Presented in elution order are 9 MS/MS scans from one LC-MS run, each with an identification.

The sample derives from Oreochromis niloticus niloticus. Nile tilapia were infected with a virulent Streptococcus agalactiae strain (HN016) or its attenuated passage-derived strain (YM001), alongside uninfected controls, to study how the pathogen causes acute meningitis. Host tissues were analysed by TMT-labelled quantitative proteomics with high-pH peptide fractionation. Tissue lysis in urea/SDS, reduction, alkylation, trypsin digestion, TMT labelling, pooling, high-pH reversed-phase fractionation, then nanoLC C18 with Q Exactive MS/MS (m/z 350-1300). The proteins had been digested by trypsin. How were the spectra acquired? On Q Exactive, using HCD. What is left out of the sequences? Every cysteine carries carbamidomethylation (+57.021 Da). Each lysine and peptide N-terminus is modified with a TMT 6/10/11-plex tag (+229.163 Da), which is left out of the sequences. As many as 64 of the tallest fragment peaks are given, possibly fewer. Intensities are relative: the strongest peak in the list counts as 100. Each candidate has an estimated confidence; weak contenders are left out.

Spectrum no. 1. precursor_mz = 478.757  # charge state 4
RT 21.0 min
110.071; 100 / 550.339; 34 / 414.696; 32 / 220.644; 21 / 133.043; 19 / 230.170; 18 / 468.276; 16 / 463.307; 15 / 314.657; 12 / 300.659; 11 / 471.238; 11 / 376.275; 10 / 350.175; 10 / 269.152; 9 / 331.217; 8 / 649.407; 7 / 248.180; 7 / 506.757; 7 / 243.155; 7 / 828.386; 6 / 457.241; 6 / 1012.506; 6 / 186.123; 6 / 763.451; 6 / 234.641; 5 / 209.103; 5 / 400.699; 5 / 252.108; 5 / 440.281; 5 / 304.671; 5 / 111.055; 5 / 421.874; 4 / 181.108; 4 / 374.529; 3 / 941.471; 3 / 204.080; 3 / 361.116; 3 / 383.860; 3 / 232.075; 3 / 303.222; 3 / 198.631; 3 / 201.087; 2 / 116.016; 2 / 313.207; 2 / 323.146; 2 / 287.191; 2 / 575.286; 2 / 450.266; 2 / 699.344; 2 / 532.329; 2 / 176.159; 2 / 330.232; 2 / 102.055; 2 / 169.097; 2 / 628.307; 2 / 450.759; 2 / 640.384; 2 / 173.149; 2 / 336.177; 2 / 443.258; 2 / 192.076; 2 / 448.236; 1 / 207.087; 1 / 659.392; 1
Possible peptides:
1. THCAEIAHNVSSK (firm)
Precursor neutral mass: 1910.999 Da
Peak labels:
m/z 102.055: imm(E)
m/z 110.071: imm(H)
m/z 133.043: imm(C(cam))
m/z 181.108: int(AH-28)
m/z 201.087: int(AE)
m/z 204.080: int(CA-28)
m/z 209.103: int(AH)
m/z 230.170: tag ion
m/z 232.075: int(CA)
m/z 234.641: b2(2+)
m/z 252.108: int(HN)
m/z 303.222: a1
m/z 314.657: b3(2+)
m/z 323.146: int(AHN)
m/z 331.217: b1
m/z 350.175: b4(2+)
m/z 361.116: int(CAE)
m/z 376.275: y1
m/z 383.860: b8(3+)
m/z 414.696: b5(2+)
m/z 421.874: b9(3+)
m/z 440.281: a2
m/z 450.266: b2-18
m/z 450.759: y6(2+)
m/z 463.307: y2
m/z 468.276: b2
m/z 471.238: b6(2+)
m/z 506.757: b7(2+)
m/z 532.329: y3-18
m/z 550.339: y3
m/z 575.286: b8(2+)
m/z 628.307: b3
m/z 649.407: y4
m/z 699.344: b4
m/z 763.451: y5
m/z 828.386: b5
m/z 941.471: b6
m/z 1012.506: b7

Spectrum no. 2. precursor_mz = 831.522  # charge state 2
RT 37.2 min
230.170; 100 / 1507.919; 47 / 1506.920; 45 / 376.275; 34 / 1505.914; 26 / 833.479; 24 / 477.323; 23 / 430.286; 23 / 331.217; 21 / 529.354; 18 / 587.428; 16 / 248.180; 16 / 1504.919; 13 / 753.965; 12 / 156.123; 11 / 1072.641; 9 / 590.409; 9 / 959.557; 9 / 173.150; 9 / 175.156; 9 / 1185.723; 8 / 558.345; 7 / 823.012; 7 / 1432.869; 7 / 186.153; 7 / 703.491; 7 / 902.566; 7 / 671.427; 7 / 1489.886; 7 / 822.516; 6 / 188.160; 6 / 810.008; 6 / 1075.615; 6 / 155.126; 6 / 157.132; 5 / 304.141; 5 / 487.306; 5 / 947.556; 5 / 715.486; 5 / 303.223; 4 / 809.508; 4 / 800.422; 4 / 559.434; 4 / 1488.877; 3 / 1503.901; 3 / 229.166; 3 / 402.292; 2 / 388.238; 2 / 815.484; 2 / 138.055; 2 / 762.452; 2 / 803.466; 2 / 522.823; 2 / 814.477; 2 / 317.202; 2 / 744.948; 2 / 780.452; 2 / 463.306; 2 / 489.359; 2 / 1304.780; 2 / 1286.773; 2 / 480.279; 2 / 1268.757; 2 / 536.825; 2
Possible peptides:
1. KQDELITK (firm)
Precursor neutral mass: 1661.029 Da
Peak labels:
m/z 230.170: tag ion
m/z 376.275: y1
m/z 477.323: y2
m/z 480.279: b4(2+)
m/z 536.825: b5(2+)
m/z 559.434: a1
m/z 587.428: b1
m/z 590.409: y3
m/z 703.491: y4
m/z 715.486: b2
m/z 822.516: parent-18(2+)
m/z 823.012: parent-17(2+)
m/z 947.556: y6
m/z 959.557: b4
m/z 1072.641: b5
m/z 1075.615: y7
m/z 1185.723: b6
m/z 1268.757: b7-18
m/z 1286.773: b7

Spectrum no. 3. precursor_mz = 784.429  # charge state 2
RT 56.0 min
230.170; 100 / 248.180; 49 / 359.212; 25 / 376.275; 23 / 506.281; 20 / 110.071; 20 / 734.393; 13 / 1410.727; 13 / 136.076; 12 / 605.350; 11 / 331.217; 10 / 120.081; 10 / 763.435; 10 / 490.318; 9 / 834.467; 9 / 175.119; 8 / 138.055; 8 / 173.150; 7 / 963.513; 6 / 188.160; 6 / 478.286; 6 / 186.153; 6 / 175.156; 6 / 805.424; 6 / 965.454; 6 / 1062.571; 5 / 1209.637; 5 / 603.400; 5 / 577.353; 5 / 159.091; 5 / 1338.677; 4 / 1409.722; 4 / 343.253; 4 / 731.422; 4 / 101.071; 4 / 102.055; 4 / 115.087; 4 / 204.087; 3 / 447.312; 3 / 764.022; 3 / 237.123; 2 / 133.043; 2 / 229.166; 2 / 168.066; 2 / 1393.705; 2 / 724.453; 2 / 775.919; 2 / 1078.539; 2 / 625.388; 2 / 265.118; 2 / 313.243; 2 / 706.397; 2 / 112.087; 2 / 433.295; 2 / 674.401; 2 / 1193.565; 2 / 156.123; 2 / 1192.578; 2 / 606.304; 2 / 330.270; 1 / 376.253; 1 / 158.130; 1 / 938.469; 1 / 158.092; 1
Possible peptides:
1. EFVEACLNK (firm)
Precursor neutral mass: 1566.843 Da
Peak labels:
m/z 102.055: imm(E)
m/z 120.081: imm(F)
m/z 133.043: imm(C(cam))
m/z 230.170: tag ion
m/z 331.217: a1
m/z 359.212: b1
m/z 376.275: y1
m/z 478.286: a2
m/z 490.318: y2
m/z 506.281: b2
m/z 577.353: a3
m/z 603.400: y3
m/z 605.350: b3
m/z 706.397: a4
m/z 734.393: b4
m/z 763.435: y4
m/z 775.919: parent-17(2+)
m/z 805.424: b5
m/z 834.467: y5
m/z 963.513: y6
m/z 965.454: b6
m/z 1062.571: y7
m/z 1078.539: b7
m/z 1192.578: b8
m/z 1209.637: y8

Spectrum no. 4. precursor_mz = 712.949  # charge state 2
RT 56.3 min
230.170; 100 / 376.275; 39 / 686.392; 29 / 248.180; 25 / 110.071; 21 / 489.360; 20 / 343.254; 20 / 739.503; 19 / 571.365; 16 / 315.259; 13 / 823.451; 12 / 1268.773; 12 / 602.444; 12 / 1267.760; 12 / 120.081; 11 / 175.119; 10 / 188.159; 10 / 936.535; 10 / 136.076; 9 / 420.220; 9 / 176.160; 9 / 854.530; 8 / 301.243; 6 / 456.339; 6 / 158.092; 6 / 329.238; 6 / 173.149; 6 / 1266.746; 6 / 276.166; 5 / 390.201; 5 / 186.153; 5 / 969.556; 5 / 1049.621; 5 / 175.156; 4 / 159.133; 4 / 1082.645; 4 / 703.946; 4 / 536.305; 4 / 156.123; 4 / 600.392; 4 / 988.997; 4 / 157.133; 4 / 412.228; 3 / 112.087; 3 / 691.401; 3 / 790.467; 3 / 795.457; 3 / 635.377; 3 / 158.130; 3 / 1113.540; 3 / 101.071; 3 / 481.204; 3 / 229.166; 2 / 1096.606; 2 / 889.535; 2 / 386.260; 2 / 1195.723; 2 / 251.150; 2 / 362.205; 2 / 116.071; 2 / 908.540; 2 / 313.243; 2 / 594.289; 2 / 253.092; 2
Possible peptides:
1. LLDDHLIK (firm)
Precursor neutral mass: 1423.883 Da
Peak labels:
m/z 110.071: imm(H)
m/z 230.170: tag ion
m/z 251.150: int(HL)
m/z 253.092: int(DH)
m/z 315.259: a1
m/z 343.254: b1
m/z 376.275: y1
m/z 412.228: b5(2+)
m/z 456.339: b2
m/z 481.204: int(LDDH)
m/z 489.360: y2
m/z 571.365: b3
m/z 602.444: y3
m/z 686.392: b4
m/z 703.946: parent-18(2+)
m/z 739.503: y4
m/z 795.457: a5
m/z 823.451: b5
m/z 854.530: y5
m/z 908.540: a6
m/z 936.535: b6
m/z 969.556: y6
m/z 1049.621: b7
m/z 1082.645: y7
Further peaks fit a co-eluting peptide: VGGFTVVCK [z=2] - b2 386.260, y2 536.305, y3 635.377, b5 691.401, b6 790.467, b7 889.535, y8 1096.606

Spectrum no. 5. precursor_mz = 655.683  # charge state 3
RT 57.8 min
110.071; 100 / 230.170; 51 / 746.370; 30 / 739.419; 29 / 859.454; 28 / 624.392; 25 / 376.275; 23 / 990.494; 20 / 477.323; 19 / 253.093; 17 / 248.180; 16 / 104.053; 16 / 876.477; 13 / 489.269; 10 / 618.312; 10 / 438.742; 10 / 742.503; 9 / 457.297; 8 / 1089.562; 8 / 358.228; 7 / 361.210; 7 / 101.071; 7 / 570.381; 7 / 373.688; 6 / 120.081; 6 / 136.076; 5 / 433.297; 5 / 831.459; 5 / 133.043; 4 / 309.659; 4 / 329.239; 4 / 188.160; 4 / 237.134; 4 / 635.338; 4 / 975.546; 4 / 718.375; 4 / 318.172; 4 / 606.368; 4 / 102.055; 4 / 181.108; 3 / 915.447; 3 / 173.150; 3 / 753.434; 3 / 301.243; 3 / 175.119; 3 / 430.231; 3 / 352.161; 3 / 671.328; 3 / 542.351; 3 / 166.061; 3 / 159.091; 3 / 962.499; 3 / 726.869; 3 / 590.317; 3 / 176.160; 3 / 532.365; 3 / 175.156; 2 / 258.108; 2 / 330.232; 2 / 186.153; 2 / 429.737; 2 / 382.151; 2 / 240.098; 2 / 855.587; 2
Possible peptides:
1. MQEQLMVHDFTK (firm)
Precursor neutral mass: 1964.027 Da
Peak labels:
m/z 101.071: imm(Q)
m/z 102.055: imm(E)
m/z 104.053: imm(M)
m/z 110.071: imm(H)
m/z 120.081: imm(F)
m/z 230.170: tag ion
m/z 237.134: int(VH)
m/z 240.098: int(QE-18)
m/z 253.093: int(HD)
m/z 258.108: int(QE)
m/z 352.161: int(VHD)
m/z 361.210: b1
m/z 376.275: y1
m/z 429.737: y5-18(2+)
m/z 430.231: y5-17(2+)
m/z 438.742: y5(2+)
m/z 477.323: y2
m/z 489.269: b2
m/z 590.317: a3
m/z 618.312: b3
m/z 624.392: y3
m/z 671.328: b9(2+)
m/z 718.375: a4
m/z 739.419: y4
m/z 746.370: b4
m/z 831.459: a5
m/z 859.454: b5
m/z 876.477: y5
m/z 962.499: a6
m/z 975.546: y6
m/z 990.494: b6
m/z 1089.562: b7
Further peaks fit a co-eluting peptide: QVLPIVGK [z=2] - y2 433.297, b2 457.297, y3 532.365, b3 570.381, y5 742.503, y6 855.587

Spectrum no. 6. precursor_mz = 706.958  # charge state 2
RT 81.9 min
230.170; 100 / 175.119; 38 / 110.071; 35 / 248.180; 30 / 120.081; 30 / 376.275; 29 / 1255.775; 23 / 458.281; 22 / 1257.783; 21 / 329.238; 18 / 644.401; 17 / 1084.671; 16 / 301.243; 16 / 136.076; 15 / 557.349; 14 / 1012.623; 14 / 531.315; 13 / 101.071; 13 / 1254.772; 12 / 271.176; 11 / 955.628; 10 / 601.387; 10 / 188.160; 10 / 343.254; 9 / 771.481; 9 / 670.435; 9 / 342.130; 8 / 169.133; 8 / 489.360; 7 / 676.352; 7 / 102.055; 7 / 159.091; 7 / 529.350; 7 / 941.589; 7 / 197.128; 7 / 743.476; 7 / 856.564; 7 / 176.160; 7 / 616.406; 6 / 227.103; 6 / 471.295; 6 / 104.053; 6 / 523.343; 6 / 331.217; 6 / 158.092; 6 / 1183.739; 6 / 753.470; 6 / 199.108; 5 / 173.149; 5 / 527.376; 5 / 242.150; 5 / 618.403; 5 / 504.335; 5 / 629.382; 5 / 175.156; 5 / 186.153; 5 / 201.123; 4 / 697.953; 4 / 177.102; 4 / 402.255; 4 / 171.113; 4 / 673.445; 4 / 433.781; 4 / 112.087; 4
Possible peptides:
1. VEVLTLGAIIR (firm)
Precursor neutral mass: 1411.901 Da
Peak labels:
m/z 102.055: imm(E)
m/z 112.087: imm(R-17)
m/z 158.092: y1-17
m/z 175.119: y1
m/z 230.170: tag ion
m/z 242.150: int(LGA)
m/z 271.176: y2-17
m/z 301.243: a1
m/z 329.238: b1
m/z 458.281: b2
m/z 529.350: y5
m/z 557.349: b3
m/z 670.435: b4
m/z 697.953: parent-18(2+)
m/z 743.476: y7
m/z 753.470: b5-18
m/z 771.481: b5
m/z 856.564: y8
m/z 941.589: b7
m/z 955.628: y9
m/z 1012.623: b8
m/z 1084.671: y10

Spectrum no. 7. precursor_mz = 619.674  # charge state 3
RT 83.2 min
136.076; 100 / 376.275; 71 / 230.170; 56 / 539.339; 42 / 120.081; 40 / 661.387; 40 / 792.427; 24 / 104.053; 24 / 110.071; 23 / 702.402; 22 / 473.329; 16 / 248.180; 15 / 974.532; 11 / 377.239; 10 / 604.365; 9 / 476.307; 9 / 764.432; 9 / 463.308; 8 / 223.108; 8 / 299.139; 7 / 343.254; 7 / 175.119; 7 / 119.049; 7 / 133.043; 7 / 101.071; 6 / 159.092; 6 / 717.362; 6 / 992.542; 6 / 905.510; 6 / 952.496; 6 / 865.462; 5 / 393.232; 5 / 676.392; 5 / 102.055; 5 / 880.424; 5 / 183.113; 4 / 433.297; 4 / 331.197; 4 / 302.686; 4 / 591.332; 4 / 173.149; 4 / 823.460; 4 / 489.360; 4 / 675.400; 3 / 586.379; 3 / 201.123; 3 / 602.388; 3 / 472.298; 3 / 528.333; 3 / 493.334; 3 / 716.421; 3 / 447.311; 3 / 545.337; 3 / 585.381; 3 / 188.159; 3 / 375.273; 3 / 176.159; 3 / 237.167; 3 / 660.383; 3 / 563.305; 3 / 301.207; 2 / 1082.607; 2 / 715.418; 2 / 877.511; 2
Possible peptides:
1. FVQGMLSYYYK (firm)
Precursor neutral mass: 1856.000 Da
Peak labels:
m/z 101.071: imm(Q)
m/z 104.053: imm(M)
m/z 120.081: imm(F)
m/z 136.076: imm(Y)
m/z 183.113: int(LS-18)
m/z 201.123: int(LS)
m/z 230.170: tag ion
m/z 376.275: y1
m/z 377.239: b1
m/z 476.307: b2
m/z 539.339: y2
m/z 604.365: b3
m/z 661.387: b4
m/z 702.402: y3
m/z 764.432: a5
m/z 792.427: b5
m/z 865.462: y4
m/z 877.511: a6
m/z 905.510: b6
m/z 952.496: y5
m/z 974.532: b7-18
m/z 992.542: b7

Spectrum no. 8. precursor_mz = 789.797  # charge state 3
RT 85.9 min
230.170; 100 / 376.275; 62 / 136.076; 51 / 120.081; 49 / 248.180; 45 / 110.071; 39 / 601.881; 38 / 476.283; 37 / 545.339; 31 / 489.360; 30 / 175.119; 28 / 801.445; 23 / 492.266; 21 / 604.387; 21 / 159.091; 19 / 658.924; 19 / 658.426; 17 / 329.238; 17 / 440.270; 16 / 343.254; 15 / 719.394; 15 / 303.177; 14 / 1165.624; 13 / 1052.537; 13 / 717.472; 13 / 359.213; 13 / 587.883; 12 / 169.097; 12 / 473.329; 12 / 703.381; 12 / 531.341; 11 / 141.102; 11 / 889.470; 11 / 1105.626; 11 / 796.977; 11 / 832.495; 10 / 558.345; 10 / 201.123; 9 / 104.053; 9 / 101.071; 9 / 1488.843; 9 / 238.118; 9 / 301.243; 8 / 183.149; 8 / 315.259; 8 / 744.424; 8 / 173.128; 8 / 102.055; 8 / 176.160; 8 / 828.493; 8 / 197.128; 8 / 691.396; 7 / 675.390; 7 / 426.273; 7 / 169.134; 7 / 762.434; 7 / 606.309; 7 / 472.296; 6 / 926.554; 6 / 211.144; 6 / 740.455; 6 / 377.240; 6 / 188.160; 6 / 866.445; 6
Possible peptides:
1. EYKPLILYNAIDSLTR (firm)
Precursor neutral mass: 2366.369 Da
Peak labels:
m/z 102.055: imm(E)
m/z 136.076: imm(Y)
m/z 175.119: y1
m/z 230.170: tag ion
m/z 359.213: b1
m/z 440.270: b3(2+)
m/z 476.283: y4
m/z 545.339: b5(2+)
m/z 601.881: b6(2+)
m/z 658.426: b7(2+)
m/z 658.924: b7(2+) M+1
m/z 796.977: b9(2+)
m/z 832.495: b10(2+)
m/z 889.470: y8
m/z 1052.537: y9
m/z 1165.624: y10
m/z 1488.843: y13

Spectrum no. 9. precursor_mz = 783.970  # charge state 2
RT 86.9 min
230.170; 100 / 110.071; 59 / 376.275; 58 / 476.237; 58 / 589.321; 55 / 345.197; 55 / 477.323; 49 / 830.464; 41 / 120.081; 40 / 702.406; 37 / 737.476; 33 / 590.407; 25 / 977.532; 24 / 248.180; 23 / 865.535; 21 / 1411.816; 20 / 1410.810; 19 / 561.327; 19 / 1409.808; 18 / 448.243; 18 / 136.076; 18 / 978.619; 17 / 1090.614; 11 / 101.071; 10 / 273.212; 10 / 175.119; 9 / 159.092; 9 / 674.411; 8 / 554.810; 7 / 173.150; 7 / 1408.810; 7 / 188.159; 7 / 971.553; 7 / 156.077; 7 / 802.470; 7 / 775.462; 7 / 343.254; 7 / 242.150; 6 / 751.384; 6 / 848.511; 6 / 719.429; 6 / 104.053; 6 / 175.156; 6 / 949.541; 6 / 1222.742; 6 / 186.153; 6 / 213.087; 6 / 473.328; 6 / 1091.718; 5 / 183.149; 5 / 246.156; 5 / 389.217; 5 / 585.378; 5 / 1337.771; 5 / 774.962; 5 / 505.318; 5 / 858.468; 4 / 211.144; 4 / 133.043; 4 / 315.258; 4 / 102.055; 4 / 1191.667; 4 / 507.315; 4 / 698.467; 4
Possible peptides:
1. DMLLQFITK (firm)
Precursor neutral mass: 1565.925 Da
Peak labels:
m/z 101.071: imm(Q)
m/z 104.053: imm(M)
m/z 120.081: imm(F)
m/z 230.170: tag ion
m/z 242.150: int(LQ)
m/z 345.197: b1
m/z 376.275: y1
m/z 389.217: int(LQF)
m/z 448.243: a2
m/z 476.237: b2
m/z 477.323: y2
m/z 561.327: a3
m/z 589.321: b3
m/z 590.407: y3
m/z 674.411: a4
m/z 702.406: b4
m/z 737.476: y4
m/z 774.962: parent-18(2+)
m/z 775.462: parent-17(2+)
m/z 802.470: a5
m/z 830.464: b5
m/z 848.511: y5-17
m/z 865.535: y5
m/z 949.541: a6
m/z 977.532: b6
m/z 978.619: y6
m/z 1090.614: b7
m/z 1191.667: b8
m/z 1222.742: y8